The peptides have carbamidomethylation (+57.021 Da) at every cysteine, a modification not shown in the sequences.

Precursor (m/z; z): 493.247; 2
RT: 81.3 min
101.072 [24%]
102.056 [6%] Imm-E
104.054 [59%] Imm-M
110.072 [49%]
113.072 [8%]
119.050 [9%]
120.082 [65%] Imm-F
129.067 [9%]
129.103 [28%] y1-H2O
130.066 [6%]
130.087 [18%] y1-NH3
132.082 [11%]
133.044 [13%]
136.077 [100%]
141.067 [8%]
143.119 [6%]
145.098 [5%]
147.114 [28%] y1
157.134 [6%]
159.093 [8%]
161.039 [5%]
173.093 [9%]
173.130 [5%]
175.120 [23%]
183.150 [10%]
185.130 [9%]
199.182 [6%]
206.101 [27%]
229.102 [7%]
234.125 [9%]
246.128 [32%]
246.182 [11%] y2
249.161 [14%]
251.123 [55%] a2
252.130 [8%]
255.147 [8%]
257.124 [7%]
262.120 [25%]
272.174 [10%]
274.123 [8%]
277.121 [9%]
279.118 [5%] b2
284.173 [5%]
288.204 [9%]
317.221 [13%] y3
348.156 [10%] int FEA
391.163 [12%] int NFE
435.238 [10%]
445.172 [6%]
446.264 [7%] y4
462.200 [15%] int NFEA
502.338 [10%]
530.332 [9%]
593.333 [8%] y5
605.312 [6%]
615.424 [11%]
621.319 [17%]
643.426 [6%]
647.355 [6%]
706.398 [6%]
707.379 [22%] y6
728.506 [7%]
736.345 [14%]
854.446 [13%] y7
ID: MFNFEAVK - almost certain, 99%
Modified residues: none
Formula: C46H68N10O12S
Explained intensity: 38%
Protein: dolichyl-phosphate beta-glucosyltransferase (ALG5, A0A1D8PSA5)
Residues: 235-242
Species: Candida albicans
Stretches of unproven order: none

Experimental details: Derived from Candida albicans. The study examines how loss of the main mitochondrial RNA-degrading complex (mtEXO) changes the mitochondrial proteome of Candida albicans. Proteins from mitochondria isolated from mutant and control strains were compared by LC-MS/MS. Sample details: material: isolated mitochondria; extract: FASP trypsin digest. The digestion used trypsin. Setup: LTQ Orbitrap Elite, HCD.